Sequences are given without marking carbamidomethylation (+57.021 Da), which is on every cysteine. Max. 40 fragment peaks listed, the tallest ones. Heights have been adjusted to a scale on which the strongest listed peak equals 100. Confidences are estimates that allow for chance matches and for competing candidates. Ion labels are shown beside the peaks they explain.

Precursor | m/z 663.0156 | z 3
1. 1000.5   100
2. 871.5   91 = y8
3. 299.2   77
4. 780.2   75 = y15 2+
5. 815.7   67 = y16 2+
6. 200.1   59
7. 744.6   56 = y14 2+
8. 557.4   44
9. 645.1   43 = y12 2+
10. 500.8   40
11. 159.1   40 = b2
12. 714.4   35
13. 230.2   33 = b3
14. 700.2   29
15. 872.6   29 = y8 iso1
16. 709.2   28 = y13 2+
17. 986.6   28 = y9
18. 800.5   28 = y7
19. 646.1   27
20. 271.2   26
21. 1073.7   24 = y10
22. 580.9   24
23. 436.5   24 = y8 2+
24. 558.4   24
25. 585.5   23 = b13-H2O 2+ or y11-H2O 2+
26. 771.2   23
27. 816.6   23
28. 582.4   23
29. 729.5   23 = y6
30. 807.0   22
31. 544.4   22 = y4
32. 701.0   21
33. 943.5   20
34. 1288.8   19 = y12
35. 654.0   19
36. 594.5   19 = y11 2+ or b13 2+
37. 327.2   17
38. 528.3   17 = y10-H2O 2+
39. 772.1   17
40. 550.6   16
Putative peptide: SAAQAAAQTNSN[Deamidated]AAGKQLRK (0.95)
Mods: deamidation on N12 | Monoisotopic mass: 1986.0243 Da | Mass error: +0.4 ppm | Bonds covered: 13 of 19 | Organism: Mus musculus | Precursor neutral mass: 1986.025 Da

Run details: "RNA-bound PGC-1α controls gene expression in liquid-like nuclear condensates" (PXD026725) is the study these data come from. Derived from Mus musculus. Digestion of the proteins employed trypsin. Low-resolution MS/MS; allow 0.5 m/z on fragment masses.